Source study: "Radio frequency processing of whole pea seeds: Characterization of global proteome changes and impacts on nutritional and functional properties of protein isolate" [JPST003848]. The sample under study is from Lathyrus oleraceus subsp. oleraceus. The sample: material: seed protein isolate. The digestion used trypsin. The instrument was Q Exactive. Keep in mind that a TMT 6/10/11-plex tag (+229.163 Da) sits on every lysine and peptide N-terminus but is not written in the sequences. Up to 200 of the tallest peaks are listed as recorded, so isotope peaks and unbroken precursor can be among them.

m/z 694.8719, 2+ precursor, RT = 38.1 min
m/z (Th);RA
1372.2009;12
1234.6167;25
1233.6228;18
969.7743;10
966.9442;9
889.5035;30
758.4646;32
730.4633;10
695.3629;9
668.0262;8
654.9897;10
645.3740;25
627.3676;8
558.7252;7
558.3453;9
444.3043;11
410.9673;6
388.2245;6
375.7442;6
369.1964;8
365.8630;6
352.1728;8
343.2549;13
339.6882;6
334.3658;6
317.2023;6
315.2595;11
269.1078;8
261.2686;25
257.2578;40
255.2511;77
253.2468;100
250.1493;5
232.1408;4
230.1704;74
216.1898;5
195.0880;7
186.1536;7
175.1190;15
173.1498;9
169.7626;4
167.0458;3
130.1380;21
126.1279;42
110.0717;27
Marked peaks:
| m/z | ion |
|---|---|
| 230.17 | whole tag |
| 126.13 | reporter ion |
| 758.46 | b5 |
| 889.50 | b6 |
| 110.07 | imm(H) |
| 645.37 | b4 |
| 130.14 | reporter ion |
| 175.12 | y1 |
| 343.25 | b1 |
| 444.30 | b2 |
| 315.26 | a1 |
| 730.46 | a5 |
| 558.35 | b3 |
| 352.17 | y3-NH3 |
| 627.37 | b4-H2O |
| 369.20 | y3 |
| 232.14 | y2 |
Top candidate: ITNSLMMHGR
Est. probability: 50%
Other possibilities: LTNSLMMHGR, probability 50%